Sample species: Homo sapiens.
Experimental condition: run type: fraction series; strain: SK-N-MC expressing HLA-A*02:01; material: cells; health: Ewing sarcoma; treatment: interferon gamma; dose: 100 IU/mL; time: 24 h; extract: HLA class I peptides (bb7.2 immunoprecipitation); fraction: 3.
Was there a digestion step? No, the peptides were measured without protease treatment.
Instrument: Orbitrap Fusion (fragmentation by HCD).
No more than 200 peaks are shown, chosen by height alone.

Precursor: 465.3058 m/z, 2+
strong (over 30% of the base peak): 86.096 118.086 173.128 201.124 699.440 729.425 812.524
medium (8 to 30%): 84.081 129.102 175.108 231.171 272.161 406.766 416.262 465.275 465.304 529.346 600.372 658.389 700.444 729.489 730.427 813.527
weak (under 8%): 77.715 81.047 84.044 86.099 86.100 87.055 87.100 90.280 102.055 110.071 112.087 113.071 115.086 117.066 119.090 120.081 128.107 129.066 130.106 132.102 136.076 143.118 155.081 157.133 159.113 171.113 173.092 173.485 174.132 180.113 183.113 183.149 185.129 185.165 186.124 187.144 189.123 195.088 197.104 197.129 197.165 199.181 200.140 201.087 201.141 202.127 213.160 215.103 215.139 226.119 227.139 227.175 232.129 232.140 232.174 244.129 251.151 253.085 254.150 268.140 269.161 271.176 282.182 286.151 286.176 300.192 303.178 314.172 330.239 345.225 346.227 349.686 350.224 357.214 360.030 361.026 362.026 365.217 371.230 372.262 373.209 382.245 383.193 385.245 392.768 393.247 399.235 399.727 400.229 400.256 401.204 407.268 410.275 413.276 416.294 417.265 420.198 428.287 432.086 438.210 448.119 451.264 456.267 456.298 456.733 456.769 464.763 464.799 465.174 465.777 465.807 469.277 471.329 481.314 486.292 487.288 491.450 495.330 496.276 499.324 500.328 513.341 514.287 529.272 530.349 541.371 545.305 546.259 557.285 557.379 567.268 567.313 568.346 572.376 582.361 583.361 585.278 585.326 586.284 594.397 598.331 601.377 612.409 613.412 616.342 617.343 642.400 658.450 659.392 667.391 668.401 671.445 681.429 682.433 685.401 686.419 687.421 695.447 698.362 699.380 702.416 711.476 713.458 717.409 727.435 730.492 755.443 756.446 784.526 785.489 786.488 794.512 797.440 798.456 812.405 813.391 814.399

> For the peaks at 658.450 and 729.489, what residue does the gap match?
Observed difference: 71.039. Matching residue: alanine (A). Residue mass: 71.037.

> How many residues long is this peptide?
9 residues.

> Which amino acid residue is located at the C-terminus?
The residue is valine (V).

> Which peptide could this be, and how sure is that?
SLAKSIVLV, probability 0.99

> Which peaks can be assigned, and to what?
84.081,imm(K-17)
86.096,imm(L/I)
118.086,y1
119.090,y1 M+1
157.133,internal LA-28
173.128,a2
174.132,a2 M+1
183.113,b2-18
185.129,internal LA
200.140,internal AK
201.124,b2
201.141,internal AK M+1
202.127,b2 M+1
213.160,y2-18
231.171,y2
232.174,y2 M+1
254.150,b3-18
272.161,b3
282.182,internal SIV-18
300.192,internal SIV
330.239,y3
350.224,b7^2+
372.262,a4
382.245,b4-18
400.256,b4
406.766,b8^2+
407.268,b8^2+ M+1
413.276,y8-17^2+
428.287,internal KSIV
456.298,p-18^2+
465.304,p^2+
465.807,p^2+ M+1
469.277,b5-18
487.288,b5
572.376,a6
582.361,b6-18
583.361,b6-18 M+1
600.372,b6
601.377,b6 M+1
658.450,y6
671.445,a7
681.429,b7-18
682.433,b7-18 M+1
699.440,b7
700.444,b7 M+1
711.476,y7-18
729.489,y7
730.492,y7 M+1
784.526,a8
794.512,b8-18
812.524,b8
813.527,b8 M+1

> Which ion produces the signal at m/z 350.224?
m/z 350.224 is labelled b7^2+, which refers to the first 7 residues (SLAKSIV), charge 2+.